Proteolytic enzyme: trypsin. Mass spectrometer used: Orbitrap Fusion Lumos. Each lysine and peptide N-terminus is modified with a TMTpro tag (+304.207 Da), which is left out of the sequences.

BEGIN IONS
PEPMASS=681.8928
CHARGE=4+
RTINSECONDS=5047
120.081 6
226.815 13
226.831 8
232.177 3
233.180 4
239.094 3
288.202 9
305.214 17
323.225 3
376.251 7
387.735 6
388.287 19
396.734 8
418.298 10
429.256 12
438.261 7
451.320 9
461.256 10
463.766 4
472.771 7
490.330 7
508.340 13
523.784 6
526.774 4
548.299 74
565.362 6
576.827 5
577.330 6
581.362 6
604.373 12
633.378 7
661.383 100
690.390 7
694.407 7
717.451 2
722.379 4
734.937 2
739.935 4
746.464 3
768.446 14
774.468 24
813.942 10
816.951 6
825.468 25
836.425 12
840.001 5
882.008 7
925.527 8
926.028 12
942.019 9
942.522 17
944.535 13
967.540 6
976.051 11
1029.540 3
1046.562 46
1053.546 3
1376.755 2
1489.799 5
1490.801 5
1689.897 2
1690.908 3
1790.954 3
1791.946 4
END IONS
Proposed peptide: AGDIITSLNGKPLNSFAELR
Confidence: 99%
PTMs: only the fixed ones
Backbone bonds with an ion: 13 of 19
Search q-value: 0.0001
Peak identities: 120.081 is F immonium | 288.202 is y2 | 305.214 is intact tag | 376.251 is b1 | 490.330 is internal-GK | 523.784 is y9^2+ | 548.299 is b3 | 604.373 is internal-NGK | 661.383 is b4 | 722.379 is y6 | 739.935 is y10^2+ | 768.446 is y11^2+ | 774.468 is b5 | 816.951 is y12-NH3^2+ | 825.468 is y12^2+ | 836.425 is y7 | 840.001 is b11^2+ | 882.008 is y13^2+ | 925.527 is y14^2+ | 926.028 is y14^2+ isotope | 944.535 is b7-H2O | 967.540 is y15-NH3^2+ | 976.051 is y15^2+ | 1029.540 is y9-NH3 | 1046.562 is y9